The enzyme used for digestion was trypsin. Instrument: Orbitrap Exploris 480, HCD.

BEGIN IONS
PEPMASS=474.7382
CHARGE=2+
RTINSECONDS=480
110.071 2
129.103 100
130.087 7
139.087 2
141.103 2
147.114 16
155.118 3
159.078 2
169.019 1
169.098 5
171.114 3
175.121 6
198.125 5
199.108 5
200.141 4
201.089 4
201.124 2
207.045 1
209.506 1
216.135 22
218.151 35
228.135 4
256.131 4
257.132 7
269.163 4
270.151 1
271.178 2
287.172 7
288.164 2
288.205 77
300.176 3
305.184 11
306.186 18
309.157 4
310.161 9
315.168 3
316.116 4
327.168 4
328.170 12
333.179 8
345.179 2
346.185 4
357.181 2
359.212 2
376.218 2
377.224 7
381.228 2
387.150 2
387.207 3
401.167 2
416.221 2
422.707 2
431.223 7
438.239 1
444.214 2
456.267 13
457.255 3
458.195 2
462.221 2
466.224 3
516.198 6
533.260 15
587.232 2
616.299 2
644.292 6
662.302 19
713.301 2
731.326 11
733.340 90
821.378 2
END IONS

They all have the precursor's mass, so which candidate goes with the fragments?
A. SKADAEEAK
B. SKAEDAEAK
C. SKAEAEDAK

Select C (SKAEAEDAK). b and y ion matches: 8 for A, 10 for B and 13 for C.

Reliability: 0.99
What each peak is: 129.103 (y1-H2O), 733.340 (y7), 218.151 (y2), 216.135 (b2), 662.302 (y6), 147.114 (y1), 533.260 (y5), 731.326 (b7), 333.179 (y3), 130.087 (y1-NH3), 287.172 (b3), 431.223 (y8++), 644.292 (y6-H2O), 199.108 (b2-NH3), 198.125 (b2-H2O), 316.116 (AED internal), 201.089 (AE internal), 269.163 (b3-H2O), 200.141 (y2-H2O), 466.224 (parent-NH3++), 315.168 (y3-H2O), 416.221 (b4), 462.221 (y4), 422.707 (y8-NH3++), 616.299 (b6), 201.124 (y2-NH3), 444.214 (y4-H2O), 401.167 (AEAE internal)